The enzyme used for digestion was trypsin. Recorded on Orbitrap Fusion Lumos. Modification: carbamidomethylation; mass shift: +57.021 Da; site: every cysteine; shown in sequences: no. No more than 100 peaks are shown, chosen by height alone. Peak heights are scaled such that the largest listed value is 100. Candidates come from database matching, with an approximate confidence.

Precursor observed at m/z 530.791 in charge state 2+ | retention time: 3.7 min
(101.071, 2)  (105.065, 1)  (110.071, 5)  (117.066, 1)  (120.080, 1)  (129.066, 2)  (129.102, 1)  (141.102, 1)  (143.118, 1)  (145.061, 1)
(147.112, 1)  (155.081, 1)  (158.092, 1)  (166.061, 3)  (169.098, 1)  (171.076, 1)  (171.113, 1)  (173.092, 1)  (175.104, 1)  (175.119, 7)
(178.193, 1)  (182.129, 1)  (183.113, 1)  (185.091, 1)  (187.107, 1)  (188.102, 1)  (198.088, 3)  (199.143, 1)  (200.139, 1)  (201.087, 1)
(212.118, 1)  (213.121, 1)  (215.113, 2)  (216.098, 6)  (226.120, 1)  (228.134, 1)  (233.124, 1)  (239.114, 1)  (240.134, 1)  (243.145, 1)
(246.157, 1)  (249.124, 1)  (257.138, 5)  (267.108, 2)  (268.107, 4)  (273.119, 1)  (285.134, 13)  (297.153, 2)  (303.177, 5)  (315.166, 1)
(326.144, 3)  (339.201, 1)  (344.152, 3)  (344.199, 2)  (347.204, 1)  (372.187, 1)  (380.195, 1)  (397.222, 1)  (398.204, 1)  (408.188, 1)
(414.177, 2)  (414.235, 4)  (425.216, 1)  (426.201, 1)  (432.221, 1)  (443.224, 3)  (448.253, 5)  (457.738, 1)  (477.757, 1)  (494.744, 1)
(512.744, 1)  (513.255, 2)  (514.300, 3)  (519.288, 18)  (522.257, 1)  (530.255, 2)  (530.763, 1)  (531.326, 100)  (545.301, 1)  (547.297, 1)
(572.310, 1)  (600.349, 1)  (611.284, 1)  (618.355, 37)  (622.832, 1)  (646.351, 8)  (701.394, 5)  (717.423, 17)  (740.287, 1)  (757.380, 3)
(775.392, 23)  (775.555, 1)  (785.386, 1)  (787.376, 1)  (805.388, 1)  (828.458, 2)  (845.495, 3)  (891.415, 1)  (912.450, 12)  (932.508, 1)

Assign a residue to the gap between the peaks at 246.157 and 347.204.
Observed difference: 101.047. Matching residue: threonine (T). Residue mass: 101.048.

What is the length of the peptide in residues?
The peptide has 11 residues.

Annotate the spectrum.
101.07 is a2 | 117.07 is internal GS-CO | 129.07 is b2 | 143.12 is internal VA-CO | 145.06 is internal GS | 155.08 is internal AT-H2O | 158.09 is y1-NH3 | 171.11 is internal VA | 173.09 is internal AT | 175.12 is y1 | 188.10 is a3 | 198.09 is b3-H2O | 199.14 is internal VV | 200.14 is internal QV-CO | 216.10 is b3 | 228.13 is internal QV | 246.16 is y2 | 273.12 is internal GSQ | 297.15 is internal SQV-H2O | 315.17 is internal SQV | 326.14 is b4-H2O | 344.15 is b4 | 347.20 is y3 | 372.19 is internal GSQV | 414.24 is y8-H2O++ | 425.22 is b5-H2O | 426.20 is b5-NH3 | 443.22 is b5 | 448.25 is y4 | 519.29 is y5 | 600.35 is y6-H2O | 618.36 is y6 | 717.42 is y7 | 828.46 is y8-NH3 | 932.51 is y9

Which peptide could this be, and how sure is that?
AGSQVVATTAR
Probability correct: 0.99

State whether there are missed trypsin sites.
Missed sites: 0.

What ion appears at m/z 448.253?
At m/z 448.253 the ion is y4, which denotes the last 4 residues (TTAR), charge 1+.